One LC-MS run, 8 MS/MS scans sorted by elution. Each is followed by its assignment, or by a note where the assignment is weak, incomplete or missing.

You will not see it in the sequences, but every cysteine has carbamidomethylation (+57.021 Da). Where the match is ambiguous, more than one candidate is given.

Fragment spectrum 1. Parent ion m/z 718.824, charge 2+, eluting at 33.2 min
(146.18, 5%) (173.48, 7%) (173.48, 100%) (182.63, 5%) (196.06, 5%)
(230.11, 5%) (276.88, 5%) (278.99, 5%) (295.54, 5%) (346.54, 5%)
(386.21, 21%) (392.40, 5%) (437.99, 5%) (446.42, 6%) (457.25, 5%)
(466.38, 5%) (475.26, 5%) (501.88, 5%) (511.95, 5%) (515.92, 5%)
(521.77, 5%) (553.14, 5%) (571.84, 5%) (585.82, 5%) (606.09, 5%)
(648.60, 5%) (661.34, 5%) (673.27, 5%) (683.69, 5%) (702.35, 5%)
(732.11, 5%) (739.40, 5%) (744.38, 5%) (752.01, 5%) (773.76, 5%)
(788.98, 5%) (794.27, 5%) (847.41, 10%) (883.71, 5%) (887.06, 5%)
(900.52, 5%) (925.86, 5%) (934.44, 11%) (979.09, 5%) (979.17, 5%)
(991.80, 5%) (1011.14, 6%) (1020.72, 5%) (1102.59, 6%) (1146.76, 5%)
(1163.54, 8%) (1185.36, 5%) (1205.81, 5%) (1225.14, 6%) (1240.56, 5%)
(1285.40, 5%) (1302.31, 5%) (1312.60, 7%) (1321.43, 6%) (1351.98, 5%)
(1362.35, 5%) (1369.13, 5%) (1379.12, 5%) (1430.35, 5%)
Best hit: SGETQSEGGFAPNR, 0.90
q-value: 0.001 | Source protein: Oxygen-evolving enhancer protein 2, chloroplastic (PSBP, P11471) | Protein positions: 151-164
Annotation:
(146.18, 5%)[?] (173.48, 7%)[?] (173.48, 100%)[?] (182.63, 5%)[?] (196.06, 5%)[?]
(230.11, 5%)[?] (276.88, 5%)[?] (278.99, 5%)[?] (295.54, 5%)[?] (346.54, 5%)[?]
(386.21, 21%)[y3] (392.40, 5%)[?] (437.99, 5%)[?] (446.42, 6%)[?] (457.25, 5%)[y4]
(466.38, 5%)[?] (475.26, 5%)[?] (501.88, 5%)[?] (511.95, 5%)[?] (515.92, 5%)[?]
(521.77, 5%)[?] (553.14, 5%)[?] (571.84, 5%)[?] (585.82, 5%)[?] (606.09, 5%)[?]
(648.60, 5%)[?] (661.34, 5%)[y6] (673.27, 5%)[?] (683.69, 5%)[?] (702.35, 5%)[?]
(732.11, 5%)[?] (739.40, 5%)[?] (744.38, 5%)[?] (752.01, 5%)[?] (773.76, 5%)[?]
(788.98, 5%)[?] (794.27, 5%)[?] (847.41, 10%)[y8] (883.71, 5%)[?] (887.06, 5%)[?]
(900.52, 5%)[?] (925.86, 5%)[?] (934.44, 11%)[y9] (979.09, 5%)[?] (979.17, 5%)[?]
(991.80, 5%)[?] (1011.14, 6%)[?] (1020.72, 5%)[?] (1102.59, 6%)[?] (1146.76, 5%)[?]
(1163.54, 8%)[y11] (1185.36, 5%)[?] (1205.81, 5%)[?] (1225.14, 6%)[?] (1240.56, 5%)[?]
(1285.40, 5%)[?] (1302.31, 5%)[?] (1312.60, 7%)[?] (1321.43, 6%)[?] (1351.98, 5%)[?]
(1362.35, 5%)[?] (1369.13, 5%)[?] (1379.12, 5%)[?] (1430.35, 5%)[?]

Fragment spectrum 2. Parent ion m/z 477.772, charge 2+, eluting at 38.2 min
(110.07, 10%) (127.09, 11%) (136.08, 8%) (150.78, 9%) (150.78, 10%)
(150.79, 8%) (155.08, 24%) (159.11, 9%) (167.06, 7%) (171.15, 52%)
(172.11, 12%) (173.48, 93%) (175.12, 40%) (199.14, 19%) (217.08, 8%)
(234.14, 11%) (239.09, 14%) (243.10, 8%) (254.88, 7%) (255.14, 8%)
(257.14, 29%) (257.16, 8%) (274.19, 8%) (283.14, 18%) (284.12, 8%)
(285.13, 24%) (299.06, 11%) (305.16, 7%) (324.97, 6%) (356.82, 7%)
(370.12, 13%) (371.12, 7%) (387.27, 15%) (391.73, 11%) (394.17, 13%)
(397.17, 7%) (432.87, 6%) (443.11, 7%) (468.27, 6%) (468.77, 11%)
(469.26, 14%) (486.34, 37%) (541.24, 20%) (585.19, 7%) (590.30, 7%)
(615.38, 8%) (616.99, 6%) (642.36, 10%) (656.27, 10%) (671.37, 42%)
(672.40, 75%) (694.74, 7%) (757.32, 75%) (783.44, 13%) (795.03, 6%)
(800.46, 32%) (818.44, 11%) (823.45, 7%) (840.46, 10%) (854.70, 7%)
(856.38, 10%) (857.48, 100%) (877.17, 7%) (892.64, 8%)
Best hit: PGQGEVLVR, 0.99
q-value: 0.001 | Source protein: Enoyl reductase (ER) domain-containing protein (CHLRE_11g476550v5, A8J6Y3) | Protein positions: 34-42
Annotation:
(110.07, 10%)[?] (127.09, 11%)[a2] (136.08, 8%)[?] (150.78, 9%)[?] (150.78, 10%)[?]
(150.79, 8%)[?] (155.08, 24%)[b2] (159.11, 9%)[?] (167.06, 7%)[?] (171.15, 52%)[?]
(172.11, 12%)[?] (173.48, 93%)[?] (175.12, 40%)[y1] (199.14, 19%)[?] (217.08, 8%)[?]
(234.14, 11%)[?] (239.09, 14%)[?] (243.10, 8%)[?] (254.88, 7%)[?] (255.14, 8%)[a3]
(257.14, 29%)[?] (257.16, 8%)[y2-NH3] (274.19, 8%)[y2] (283.14, 18%)[b3] (284.12, 8%)[?]
(285.13, 24%)[?] (299.06, 11%)[?] (305.16, 7%)[?] (324.97, 6%)[?] (356.82, 7%)[?]
(370.12, 13%)[?] (371.12, 7%)[?] (387.27, 15%)[y3] (391.73, 11%)[y7-H2O²⁺] (394.17, 13%)[?]
(397.17, 7%)[?] (432.87, 6%)[?] (443.11, 7%)[?] (468.27, 6%)[?] (468.77, 11%)[precursor-H2O²⁺]
(469.26, 14%)[precursor-NH3²⁺] (486.34, 37%)[y4] (541.24, 20%)[?] (585.19, 7%)[?] (590.30, 7%)[?]
(615.38, 8%)[y5] (616.99, 6%)[?] (642.36, 10%)[?] (656.27, 10%)[?] (671.37, 42%)[?]
(672.40, 75%)[y6] (694.74, 7%)[?] (757.32, 75%)[?] (783.44, 13%)[y7-NH3] (795.03, 6%)[?]
(800.46, 32%)[y7] (818.44, 11%)[?] (823.45, 7%)[?] (840.46, 10%)[y8-NH3] (854.70, 7%)[?]
(856.38, 10%)[?] (857.48, 100%)[y8] (877.17, 7%)[?] (892.64, 8%)[?]

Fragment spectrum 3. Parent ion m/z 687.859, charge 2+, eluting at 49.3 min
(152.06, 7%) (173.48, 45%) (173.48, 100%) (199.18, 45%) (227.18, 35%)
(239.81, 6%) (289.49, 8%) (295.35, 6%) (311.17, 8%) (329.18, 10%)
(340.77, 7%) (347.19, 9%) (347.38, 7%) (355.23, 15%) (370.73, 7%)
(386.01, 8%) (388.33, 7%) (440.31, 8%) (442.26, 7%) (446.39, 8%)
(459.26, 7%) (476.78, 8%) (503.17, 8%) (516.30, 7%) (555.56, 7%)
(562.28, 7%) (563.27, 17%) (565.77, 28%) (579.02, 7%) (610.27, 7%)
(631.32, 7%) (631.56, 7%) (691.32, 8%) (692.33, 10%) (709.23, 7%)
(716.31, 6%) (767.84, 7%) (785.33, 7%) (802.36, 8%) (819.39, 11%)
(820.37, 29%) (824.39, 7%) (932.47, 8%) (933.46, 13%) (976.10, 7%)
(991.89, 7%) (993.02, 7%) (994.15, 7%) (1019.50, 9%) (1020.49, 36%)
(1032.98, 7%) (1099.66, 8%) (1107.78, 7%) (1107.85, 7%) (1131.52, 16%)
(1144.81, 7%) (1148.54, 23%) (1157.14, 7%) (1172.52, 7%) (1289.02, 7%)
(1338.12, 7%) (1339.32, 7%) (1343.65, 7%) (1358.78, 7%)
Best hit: ILQSIEQSEQ(+0.98)AK, 0.90
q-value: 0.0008 | Source protein: 14-3-3-like protein (erb14, Q7X7A7) | Protein positions: 67-78
Annotation:
(152.06, 7%)[?] (173.48, 45%)[?] (173.48, 100%)[?] (199.18, 45%)[a2] (227.18, 35%)[b2]
(239.81, 6%)[?] (289.49, 8%)[?] (295.35, 6%)[?] (311.17, 8%)[?] (329.18, 10%)[y3-H2O]
(340.77, 7%)[?] (347.19, 9%)[y3] (347.38, 7%)[?] (355.23, 15%)[b3] (370.73, 7%)[?]
(386.01, 8%)[?] (388.33, 7%)[?] (440.31, 8%)[?] (442.26, 7%)[b4] (446.39, 8%)[?]
(459.26, 7%)[?] (476.78, 8%)[?] (503.17, 8%)[?] (516.30, 7%)[?] (555.56, 7%)[?]
(562.28, 7%)[?] (563.27, 17%)[y5] (565.77, 28%)[y10-H2O²⁺] (579.02, 7%)[?] (610.27, 7%)[?]
(631.32, 7%)[y11²⁺] (631.56, 7%)[?] (691.32, 8%)[y6] (692.33, 10%)[?] (709.23, 7%)[?]
(716.31, 6%)[?] (767.84, 7%)[?] (785.33, 7%)[?] (802.36, 8%)[y7-H2O] (819.39, 11%)[?]
(820.37, 29%)[y7] (824.39, 7%)[?] (932.47, 8%)[?] (933.46, 13%)[y8] (976.10, 7%)[?]
(991.89, 7%)[?] (993.02, 7%)[?] (994.15, 7%)[?] (1019.50, 9%)[?] (1020.49, 36%)[y9]
(1032.98, 7%)[?] (1099.66, 8%)[?] (1107.78, 7%)[?] (1107.85, 7%)[?] (1131.52, 16%)[y10-NH3]
(1144.81, 7%)[?] (1148.54, 23%)[y10] (1157.14, 7%)[?] (1172.52, 7%)[?] (1289.02, 7%)[?]
(1338.12, 7%)[?] (1339.32, 7%)[?] (1343.65, 7%)[?] (1358.78, 7%)[?]

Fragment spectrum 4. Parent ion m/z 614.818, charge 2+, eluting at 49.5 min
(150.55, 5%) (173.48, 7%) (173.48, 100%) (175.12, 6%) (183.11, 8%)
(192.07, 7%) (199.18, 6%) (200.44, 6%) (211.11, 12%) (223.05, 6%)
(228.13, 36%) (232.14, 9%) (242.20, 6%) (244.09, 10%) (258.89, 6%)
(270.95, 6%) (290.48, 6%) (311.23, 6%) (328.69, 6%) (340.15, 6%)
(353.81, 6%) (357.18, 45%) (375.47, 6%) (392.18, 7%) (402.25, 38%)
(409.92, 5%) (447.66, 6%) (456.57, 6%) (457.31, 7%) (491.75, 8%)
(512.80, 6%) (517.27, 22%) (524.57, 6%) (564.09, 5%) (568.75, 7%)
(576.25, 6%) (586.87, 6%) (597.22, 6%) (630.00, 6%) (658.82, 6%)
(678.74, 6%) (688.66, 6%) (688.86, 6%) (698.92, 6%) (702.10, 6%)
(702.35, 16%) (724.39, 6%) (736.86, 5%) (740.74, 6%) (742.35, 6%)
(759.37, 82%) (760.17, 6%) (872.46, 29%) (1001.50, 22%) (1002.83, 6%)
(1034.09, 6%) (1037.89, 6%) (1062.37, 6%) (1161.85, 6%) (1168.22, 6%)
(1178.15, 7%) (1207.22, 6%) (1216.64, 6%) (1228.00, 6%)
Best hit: LNELGGQN(+0.98)GIGR, 0.99
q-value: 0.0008 | Source protein: argininosuccinate synthase (CHLRE_09g416050v5, A8J506) | Protein positions: 284-295
Annotation:
(150.55, 5%)[?] (173.48, 7%)[?] (173.48, 100%)[?] (175.12, 6%)[y1] (183.11, 8%)[?]
(192.07, 7%)[?] (199.18, 6%)[?] (200.44, 6%)[?] (211.11, 12%)[b2-NH3] (223.05, 6%)[?]
(228.13, 36%)[b2] (232.14, 9%)[y2] (242.20, 6%)[?] (244.09, 10%)[internal-NE] (258.89, 6%)[?]
(270.95, 6%)[?] (290.48, 6%)[?] (311.23, 6%)[?] (328.69, 6%)[?] (340.15, 6%)[b3-NH3]
(353.81, 6%)[?] (357.18, 45%)[b3] (375.47, 6%)[?] (392.18, 7%)[?] (402.25, 38%)[y4]
(409.92, 5%)[?] (447.66, 6%)[?] (456.57, 6%)[?] (457.31, 7%)[?] (491.75, 8%)[?]
(512.80, 6%)[?] (517.27, 22%)[y5] (524.57, 6%)[?] (564.09, 5%)[?] (568.75, 7%)[?]
(576.25, 6%)[?] (586.87, 6%)[?] (597.22, 6%)[?] (630.00, 6%)[?] (658.82, 6%)[?]
(678.74, 6%)[?] (688.66, 6%)[?] (688.86, 6%)[?] (698.92, 6%)[?] (702.10, 6%)[?]
(702.35, 16%)[y7] (724.39, 6%)[?] (736.86, 5%)[?] (740.74, 6%)[?] (742.35, 6%)[y8-NH3]
(759.37, 82%)[y8] (760.17, 6%)[?] (872.46, 29%)[y9] (1001.50, 22%)[y10] (1002.83, 6%)[?]
(1034.09, 6%)[?] (1037.89, 6%)[?] (1062.37, 6%)[?] (1161.85, 6%)[?] (1168.22, 6%)[?]
(1178.15, 7%)[?] (1207.22, 6%)[?] (1216.64, 6%)[?] (1228.00, 6%)[?]

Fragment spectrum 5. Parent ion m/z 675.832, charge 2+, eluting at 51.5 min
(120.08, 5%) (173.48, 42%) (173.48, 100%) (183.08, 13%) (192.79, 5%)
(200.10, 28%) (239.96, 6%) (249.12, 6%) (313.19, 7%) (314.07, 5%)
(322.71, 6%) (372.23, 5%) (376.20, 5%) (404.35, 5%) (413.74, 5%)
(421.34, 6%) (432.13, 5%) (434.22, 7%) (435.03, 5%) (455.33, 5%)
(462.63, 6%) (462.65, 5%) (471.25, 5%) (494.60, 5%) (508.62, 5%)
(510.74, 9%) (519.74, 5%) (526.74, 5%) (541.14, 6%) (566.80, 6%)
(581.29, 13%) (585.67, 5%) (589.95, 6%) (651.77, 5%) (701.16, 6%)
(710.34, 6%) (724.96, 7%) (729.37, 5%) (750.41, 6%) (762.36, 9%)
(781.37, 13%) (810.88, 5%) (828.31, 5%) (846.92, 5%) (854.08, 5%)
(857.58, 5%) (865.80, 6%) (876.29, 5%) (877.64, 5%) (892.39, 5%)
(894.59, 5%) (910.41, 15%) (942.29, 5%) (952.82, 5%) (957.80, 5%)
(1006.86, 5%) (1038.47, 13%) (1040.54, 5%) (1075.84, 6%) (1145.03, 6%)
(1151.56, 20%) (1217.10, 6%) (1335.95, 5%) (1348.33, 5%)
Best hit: AQLQEAEFASEK, 0.99
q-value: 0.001
Annotation:
(120.08, 5%)[immonium F] (173.48, 42%)[?] (173.48, 100%)[?] (183.08, 13%)[b2-NH3] (192.79, 5%)[?]
(200.10, 28%)[b2] (239.96, 6%)[?] (249.12, 6%)[?] (313.19, 7%)[b3] (314.07, 5%)[?]
(322.71, 6%)[?] (372.23, 5%)[?] (376.20, 5%)[?] (404.35, 5%)[?] (413.74, 5%)[?]
(421.34, 6%)[?] (432.13, 5%)[?] (434.22, 7%)[y4] (435.03, 5%)[?] (455.33, 5%)[?]
(462.63, 6%)[?] (462.65, 5%)[?] (471.25, 5%)[?] (494.60, 5%)[?] (508.62, 5%)[?]
(510.74, 9%)[y9-H2O²⁺] (519.74, 5%)[y9²⁺] (526.74, 5%)[?] (541.14, 6%)[?] (566.80, 6%)[?]
(581.29, 13%)[y5] (585.67, 5%)[?] (589.95, 6%)[?] (651.77, 5%)[?] (701.16, 6%)[?]
(710.34, 6%)[y6] (724.96, 7%)[?] (729.37, 5%)[?] (750.41, 6%)[?] (762.36, 9%)[?]
(781.37, 13%)[y7] (810.88, 5%)[?] (828.31, 5%)[?] (846.92, 5%)[?] (854.08, 5%)[?]
(857.58, 5%)[?] (865.80, 6%)[?] (876.29, 5%)[?] (877.64, 5%)[?] (892.39, 5%)[?]
(894.59, 5%)[?] (910.41, 15%)[y8] (942.29, 5%)[?] (952.82, 5%)[?] (957.80, 5%)[?]
(1006.86, 5%)[?] (1038.47, 13%)[y9] (1040.54, 5%)[?] (1075.84, 6%)[?] (1145.03, 6%)[?]
(1151.56, 20%)[y10] (1217.10, 6%)[?] (1335.95, 5%)[?] (1348.33, 5%)[?]

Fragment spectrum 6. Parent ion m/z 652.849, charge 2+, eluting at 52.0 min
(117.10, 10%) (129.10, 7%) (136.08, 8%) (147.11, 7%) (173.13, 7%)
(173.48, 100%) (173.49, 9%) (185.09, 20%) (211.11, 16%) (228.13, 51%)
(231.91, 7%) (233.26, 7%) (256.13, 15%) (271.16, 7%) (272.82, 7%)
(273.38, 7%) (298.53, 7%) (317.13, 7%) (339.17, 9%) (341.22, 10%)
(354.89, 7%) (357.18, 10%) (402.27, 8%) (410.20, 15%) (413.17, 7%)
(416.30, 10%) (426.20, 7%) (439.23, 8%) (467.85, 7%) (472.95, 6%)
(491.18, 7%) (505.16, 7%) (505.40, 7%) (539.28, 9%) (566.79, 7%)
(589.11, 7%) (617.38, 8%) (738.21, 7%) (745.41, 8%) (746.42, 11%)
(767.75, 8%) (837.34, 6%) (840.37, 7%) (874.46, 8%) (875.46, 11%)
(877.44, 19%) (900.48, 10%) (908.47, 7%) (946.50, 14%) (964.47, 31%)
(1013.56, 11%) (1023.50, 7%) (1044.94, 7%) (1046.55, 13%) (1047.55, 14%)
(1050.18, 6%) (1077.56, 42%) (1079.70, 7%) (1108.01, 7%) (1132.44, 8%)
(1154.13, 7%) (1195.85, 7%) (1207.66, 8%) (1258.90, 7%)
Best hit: VQLSN(+0.98)GM(+15.99)VAAVAK, 0.40
Annotation:
(117.10, 10%)[?] (129.10, 7%)[y1-H2O] (136.08, 8%)[?] (147.11, 7%)[y1] (173.13, 7%)[?]
(173.48, 100%)[?] (173.49, 9%)[?] (185.09, 20%)[?] (211.11, 16%)[b2-NH3] (228.13, 51%)[b2]
(231.91, 7%)[?] (233.26, 7%)[?] (256.13, 15%)[?] (271.16, 7%)[?] (272.82, 7%)[?]
(273.38, 7%)[?] (298.53, 7%)[?] (317.13, 7%)[?] (339.17, 9%)[?] (341.22, 10%)[b3]
(354.89, 7%)[?] (357.18, 10%)[?] (402.27, 8%)[?] (410.20, 15%)[?] (413.17, 7%)[?]
(416.30, 10%)[?] (426.20, 7%)[?] (439.23, 8%)[y9²⁺] (467.85, 7%)[?] (472.95, 6%)[?]
(491.18, 7%)[?] (505.16, 7%)[?] (505.40, 7%)[?] (539.28, 9%)[y11²⁺] (566.79, 7%)[?]
(589.11, 7%)[?] (617.38, 8%)[?] (738.21, 7%)[?] (745.41, 8%)[?] (746.42, 11%)[?]
(767.75, 8%)[?] (837.34, 6%)[?] (840.37, 7%)[?] (874.46, 8%)[?] (875.46, 11%)[?]
(877.44, 19%)[y9] (900.48, 10%)[y10-CH4SO] (908.47, 7%)[?] (946.50, 14%)[?] (964.47, 31%)[y10]
(1013.56, 11%)[y11-CH4SO] (1023.50, 7%)[?] (1044.94, 7%)[?] (1046.55, 13%)[?] (1047.55, 14%)[?]
(1050.18, 6%)[?] (1077.56, 42%)[y11] (1079.70, 7%)[?] (1108.01, 7%)[?] (1132.44, 8%)[?]
(1154.13, 7%)[?] (1195.85, 7%)[?] (1207.66, 8%)[?] (1258.90, 7%)[?]

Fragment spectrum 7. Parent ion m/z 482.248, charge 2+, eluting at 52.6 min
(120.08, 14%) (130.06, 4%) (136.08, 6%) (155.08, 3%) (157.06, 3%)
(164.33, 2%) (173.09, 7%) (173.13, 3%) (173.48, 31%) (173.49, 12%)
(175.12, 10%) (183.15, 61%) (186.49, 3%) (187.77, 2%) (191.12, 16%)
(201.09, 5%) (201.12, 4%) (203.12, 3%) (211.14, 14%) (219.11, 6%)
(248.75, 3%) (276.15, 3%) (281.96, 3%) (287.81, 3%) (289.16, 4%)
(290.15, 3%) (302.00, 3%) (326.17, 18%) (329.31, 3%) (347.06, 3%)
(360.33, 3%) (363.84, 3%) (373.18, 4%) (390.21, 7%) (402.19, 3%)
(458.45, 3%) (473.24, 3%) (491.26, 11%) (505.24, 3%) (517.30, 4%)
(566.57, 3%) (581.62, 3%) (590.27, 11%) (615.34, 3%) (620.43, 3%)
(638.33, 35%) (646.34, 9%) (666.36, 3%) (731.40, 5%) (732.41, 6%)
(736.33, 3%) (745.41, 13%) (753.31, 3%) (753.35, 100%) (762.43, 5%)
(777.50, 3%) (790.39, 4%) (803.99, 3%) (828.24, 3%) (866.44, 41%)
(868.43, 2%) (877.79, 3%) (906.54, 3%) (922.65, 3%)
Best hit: PLDFTTNR, 0.99
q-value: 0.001 | Source protein: GTP-binding nuclear protein (CHLRE_03g191050v5, A8IRX5) | Protein positions: 53-60
Annotation:
(120.08, 14%)[immonium F] (130.06, 4%)[?] (136.08, 6%)[?] (155.08, 3%)[?] (157.06, 3%)[?]
(164.33, 2%)[?] (173.09, 7%)[?] (173.13, 3%)[?] (173.48, 31%)[?] (173.49, 12%)[?]
(175.12, 10%)[y1] (183.15, 61%)[a2] (186.49, 3%)[?] (187.77, 2%)[?] (191.12, 16%)[?]
(201.09, 5%)[?] (201.12, 4%)[?] (203.12, 3%)[?] (211.14, 14%)[b2] (219.11, 6%)[?]
(248.75, 3%)[?] (276.15, 3%)[?] (281.96, 3%)[?] (287.81, 3%)[?] (289.16, 4%)[y2]
(290.15, 3%)[?] (302.00, 3%)[?] (326.17, 18%)[b3] (329.31, 3%)[?] (347.06, 3%)[?]
(360.33, 3%)[?] (363.84, 3%)[?] (373.18, 4%)[y3-NH3] (390.21, 7%)[y3] (402.19, 3%)[?]
(458.45, 3%)[?] (473.24, 3%)[b4] (491.26, 11%)[y4] (505.24, 3%)[?] (517.30, 4%)[?]
(566.57, 3%)[?] (581.62, 3%)[?] (590.27, 11%)[?] (615.34, 3%)[?] (620.43, 3%)[?]
(638.33, 35%)[y5] (646.34, 9%)[?] (666.36, 3%)[?] (731.40, 5%)[?] (732.41, 6%)[?]
(736.33, 3%)[y6-NH3] (745.41, 13%)[?] (753.31, 3%)[?] (753.35, 100%)[y6] (762.43, 5%)[?]
(777.50, 3%)[?] (790.39, 4%)[?] (803.99, 3%)[?] (828.24, 3%)[?] (866.44, 41%)[y7]
(868.43, 2%)[?] (877.79, 3%)[?] (906.54, 3%)[?] (922.65, 3%)[?]

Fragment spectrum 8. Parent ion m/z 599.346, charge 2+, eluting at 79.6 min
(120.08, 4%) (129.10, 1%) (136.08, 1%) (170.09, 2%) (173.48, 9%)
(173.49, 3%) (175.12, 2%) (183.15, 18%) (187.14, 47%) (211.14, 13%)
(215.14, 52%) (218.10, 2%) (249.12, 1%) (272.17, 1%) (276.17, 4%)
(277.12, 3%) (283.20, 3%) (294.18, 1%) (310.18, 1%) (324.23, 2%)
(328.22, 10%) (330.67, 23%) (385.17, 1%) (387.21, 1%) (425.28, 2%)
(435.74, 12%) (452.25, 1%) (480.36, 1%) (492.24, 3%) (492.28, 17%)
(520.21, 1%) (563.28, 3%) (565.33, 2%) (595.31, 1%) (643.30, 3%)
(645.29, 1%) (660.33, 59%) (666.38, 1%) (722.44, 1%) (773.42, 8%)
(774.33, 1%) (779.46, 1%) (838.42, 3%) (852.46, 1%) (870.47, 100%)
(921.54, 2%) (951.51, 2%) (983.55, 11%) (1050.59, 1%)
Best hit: TLLPLPASETR, 0.99
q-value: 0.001
Annotation:
(120.08, 4%)[?] (129.10, 1%)[?] (136.08, 1%)[?] (170.09, 2%)[?] (173.48, 9%)[?]
(173.49, 3%)[?] (175.12, 2%)[y1] (183.15, 18%)[internal-LP-CO] (187.14, 47%)[a2] (211.14, 13%)[internal-LP]
(215.14, 52%)[b2] (218.10, 2%)[?] (249.12, 1%)[?] (272.17, 1%)[?] (276.17, 4%)[y2]
(277.12, 3%)[?] (283.20, 3%)[?] (294.18, 1%)[?] (310.18, 1%)[?] (324.23, 2%)[internal-LLP]
(328.22, 10%)[b3] (330.67, 23%)[y6²⁺] (385.17, 1%)[internal-PASE] (387.21, 1%)[y7²⁺] (425.28, 2%)[b4]
(435.74, 12%)[y8²⁺] (452.25, 1%)[?] (480.36, 1%)[?] (492.24, 3%)[y4] (492.28, 17%)[y9²⁺]
(520.21, 1%)[?] (563.28, 3%)[y5] (565.33, 2%)[?] (595.31, 1%)[internal-PLPASE] (643.30, 3%)[y6-NH3]
(645.29, 1%)[?] (660.33, 59%)[y6] (666.38, 1%)[?] (722.44, 1%)[?] (773.42, 8%)[y7]
(774.33, 1%)[?] (779.46, 1%)[?] (838.42, 3%)[?] (852.46, 1%)[y8-H2O] (870.47, 100%)[y8]
(921.54, 2%)[?] (951.51, 2%)[?] (983.55, 11%)[y9] (1050.59, 1%)[?]

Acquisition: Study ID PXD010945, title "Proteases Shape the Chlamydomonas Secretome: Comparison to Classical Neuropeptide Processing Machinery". Source species: Chlamydomonas reinhardtii. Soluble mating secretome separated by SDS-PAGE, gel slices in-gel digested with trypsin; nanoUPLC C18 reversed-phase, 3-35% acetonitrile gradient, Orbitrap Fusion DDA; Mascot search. Experimental condition: material: soluble secretome of mating gametes; extract: SDS-PAGE gel slice, tryptic digest. Protein cleavage by trypsin. Fragmentation: HCD; instrument: Orbitrap Fusion.